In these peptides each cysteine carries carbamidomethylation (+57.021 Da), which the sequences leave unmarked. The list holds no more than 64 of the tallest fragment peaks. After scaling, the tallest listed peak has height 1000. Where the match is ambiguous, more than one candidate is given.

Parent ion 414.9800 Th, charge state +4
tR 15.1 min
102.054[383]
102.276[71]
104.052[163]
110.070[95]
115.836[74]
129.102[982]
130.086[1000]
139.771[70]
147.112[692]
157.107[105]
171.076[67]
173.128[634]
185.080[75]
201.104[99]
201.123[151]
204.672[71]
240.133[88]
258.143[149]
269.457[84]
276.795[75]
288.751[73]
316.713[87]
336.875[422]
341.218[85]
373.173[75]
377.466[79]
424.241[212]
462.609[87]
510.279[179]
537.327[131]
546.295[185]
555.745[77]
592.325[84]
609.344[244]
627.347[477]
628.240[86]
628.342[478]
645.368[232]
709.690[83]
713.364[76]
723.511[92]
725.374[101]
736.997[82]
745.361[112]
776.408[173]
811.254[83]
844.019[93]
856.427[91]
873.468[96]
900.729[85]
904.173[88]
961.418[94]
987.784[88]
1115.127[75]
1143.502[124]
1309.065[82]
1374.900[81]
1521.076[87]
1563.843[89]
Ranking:
1. RQRLTEPMVRNEK	high, 90%
Molecular formula: C68H121N25O21S
Calculated monoisotopic mass: 1655.8890 Da
Precursor mass error: +1.2 ppm
Protein: NADH-ubiquinone oxidoreductase 75 kDa subunit, mitochondrial (NDUFS1, P28331)
Position in protein: 299-311
Measured neutral mass: 1655.891 Da
Peak identities:
102.054[383] "immonium E"
102.276[71] "?"
104.052[163] "immonium M"
110.070[95] "?"
115.836[74] "?"
129.102[982] "y1-H2O"
130.086[1000] "y1-NH3"
139.771[70] "?"
147.112[692] "y1"
157.107[105] "?"
171.076[67] "?"
173.128[634] "?"
185.080[75] "?"
201.104[99] "?"
201.123[151] "?"
204.672[71] "?"
240.133[88] "?"
258.143[149] "y2-H2O"
269.457[84] "?"
276.795[75] "?"
288.751[73] "?"
316.713[87] "?"
336.875[422] "?"
341.218[85] "?"
373.173[75] "y3-NH3"
377.466[79] "?"
424.241[212] "b3-NH3"
462.609[87] "?"
510.279[179] "?"
537.327[131] "b4-NH3"
546.295[185] "y4"
555.745[77] "?"
592.325[84] "?"
609.344[244] "?"
627.347[477] "y5-H2O"
628.240[86] "?"
628.342[478] "y5-NH3"
645.368[232] "y5"
709.690[83] "?"
713.364[76] "?"
723.511[92] "?"
725.374[101] "?"
736.997[82] "?"
745.361[112] "?"
776.408[173] "y6"
811.254[83] "?"
844.019[93] "?"
856.427[91] "y7-NH3"
873.468[96] "y7"
900.729[85] "?"
904.173[88] "?"
961.418[94] "?"
987.784[88] "?"
1115.127[75] "?"
1143.502[124] "?"
1309.065[82] "?"
1374.900[81] "?"
1521.076[87] "?"
1563.843[89] "?"

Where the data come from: Source organism: Homo sapiens. Peptides were generated by digestion with trypsin. The fragments were produced by HCD.